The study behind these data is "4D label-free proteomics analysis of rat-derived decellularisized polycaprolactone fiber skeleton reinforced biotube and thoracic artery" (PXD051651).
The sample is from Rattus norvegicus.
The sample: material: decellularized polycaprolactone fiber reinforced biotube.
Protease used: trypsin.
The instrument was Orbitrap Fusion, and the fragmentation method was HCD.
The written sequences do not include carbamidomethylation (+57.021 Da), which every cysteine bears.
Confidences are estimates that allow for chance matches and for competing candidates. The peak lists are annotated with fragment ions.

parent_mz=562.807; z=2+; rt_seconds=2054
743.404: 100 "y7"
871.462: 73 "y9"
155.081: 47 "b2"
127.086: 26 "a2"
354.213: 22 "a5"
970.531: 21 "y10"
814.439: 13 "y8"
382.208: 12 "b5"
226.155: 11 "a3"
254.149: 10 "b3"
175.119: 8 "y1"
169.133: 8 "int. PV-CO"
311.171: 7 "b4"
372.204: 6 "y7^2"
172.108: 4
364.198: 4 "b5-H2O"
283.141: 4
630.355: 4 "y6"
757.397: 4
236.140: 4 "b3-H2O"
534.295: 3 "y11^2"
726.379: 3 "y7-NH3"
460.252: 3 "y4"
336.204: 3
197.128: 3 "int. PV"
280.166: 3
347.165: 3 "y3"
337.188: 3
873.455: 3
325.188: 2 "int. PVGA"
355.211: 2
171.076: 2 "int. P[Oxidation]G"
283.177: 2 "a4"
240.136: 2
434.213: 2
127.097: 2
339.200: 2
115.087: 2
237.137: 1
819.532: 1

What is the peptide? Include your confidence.
GPVGAP[Oxidation]GLLGDR
Conf.: 90%

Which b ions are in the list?
b2, b3, b4 and b5.

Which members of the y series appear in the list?
y1, y3, y4, y6, y7, y8, y9, y10 and y11.

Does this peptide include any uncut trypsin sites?
There are none.

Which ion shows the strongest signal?
The peak at m/z 743.404 comes from y7, that is, the last 7 residues (PGLLGDR), charge 1+.